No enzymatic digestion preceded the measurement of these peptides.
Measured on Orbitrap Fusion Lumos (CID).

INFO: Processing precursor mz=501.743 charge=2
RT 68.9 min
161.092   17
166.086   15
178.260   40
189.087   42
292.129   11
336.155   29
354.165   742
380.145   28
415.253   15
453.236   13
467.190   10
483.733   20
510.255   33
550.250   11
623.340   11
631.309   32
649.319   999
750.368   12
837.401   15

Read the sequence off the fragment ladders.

The precursor at m/z 501.743, charge 2+, has a neutral mass of 1001.471 Da.

y fragments, read from the C-terminus, starting with one water and one proton (19.018):
y1 166.086: +147.068 = F
y3 354.165: +188.079 = a gap that may be G + M, or S + T (this step gives no order)
y4 453.236: +99.071 = V
y5 510.255: +57.019 = G
y6 623.340: +113.085 = L/I
From the last y ion up to MH+: 379.14 = an unread stretch

Reading from the N-terminal end, the b series starts at a proton (1.007):
b(n) 380.145: +379.138 = an unread stretch
b(n) 550.250: +170.105 = a gap that may be A + V, or G + L/I (this step gives no order)
b(n) 649.319: +99.069 = V
b(n) 750.368: +101.049 = T
b(n) 837.401: +87.033 = S
From the final b ion to the full peptide (MH+, water subtracted): 147.07 = F

The steps fix [gap 379.138]LGVTSF, where a mass stands for residues that they leave open. Leu and Ile weigh the same, so both are written L.

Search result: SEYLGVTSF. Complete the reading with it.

379.138 Da is SEY, whose residues add up to 379.138.
Its calculated mass is 1001.471 Da, and the precursor gives 1001.471.

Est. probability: 99%
Explained peaks:
166.086,y1
189.087,a2
336.155,y3-H2O
354.165,y3
380.145,b3
453.236,y4
510.255,y5
550.250,b5
623.340,y6
631.309,b6-H2O
649.319,b6
750.368,b7
837.401,b8